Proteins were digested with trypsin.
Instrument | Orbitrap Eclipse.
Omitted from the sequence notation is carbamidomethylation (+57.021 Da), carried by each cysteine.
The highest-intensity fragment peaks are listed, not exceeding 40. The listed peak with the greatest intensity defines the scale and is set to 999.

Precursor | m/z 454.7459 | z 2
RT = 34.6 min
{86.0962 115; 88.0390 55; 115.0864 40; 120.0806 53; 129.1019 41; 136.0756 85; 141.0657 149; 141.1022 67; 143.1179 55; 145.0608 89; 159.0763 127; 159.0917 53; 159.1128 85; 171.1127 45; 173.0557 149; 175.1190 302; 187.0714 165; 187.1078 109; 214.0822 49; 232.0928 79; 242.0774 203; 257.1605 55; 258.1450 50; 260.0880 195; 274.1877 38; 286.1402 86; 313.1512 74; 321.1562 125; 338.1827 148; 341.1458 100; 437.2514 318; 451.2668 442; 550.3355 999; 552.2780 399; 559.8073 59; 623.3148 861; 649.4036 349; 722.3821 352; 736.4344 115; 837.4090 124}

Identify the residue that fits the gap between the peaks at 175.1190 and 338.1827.
Difference 163.0637, in line with tyrosine (Y) (residue mass 163.0633).

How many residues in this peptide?
8 amino acid residues.

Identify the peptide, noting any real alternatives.
- DGSVVIYR 99%

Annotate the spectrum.
175.1190 y1 +R | 338.1827 y2 +Y | 451.2668 y3 +I | 550.3355 y4 +V | 649.4036 y5 +V | 736.4344 y6 +S | 173.0557 b2 +DG | 260.0880 b3 +S | 321.1562 y2-NH3 | 242.0774 b3-H2O | 341.1458 b4-H2O | 88.0390 a1 | 145.0608 a2 | 232.0928 a3 | 159.1128 int SV-CO | 187.1078 int SV | 86.0962 immonium L/I | 136.0756 immonium Y
Likely also present: ADVADYVR/2 at m/z 454.73, with 187.0714 b2 | 274.1877 y2 | 286.1402 b3 | 437.2514 y3 | 552.2780 y4 | 623.3148 y5 | 722.3821 y6 | 837.4090 y7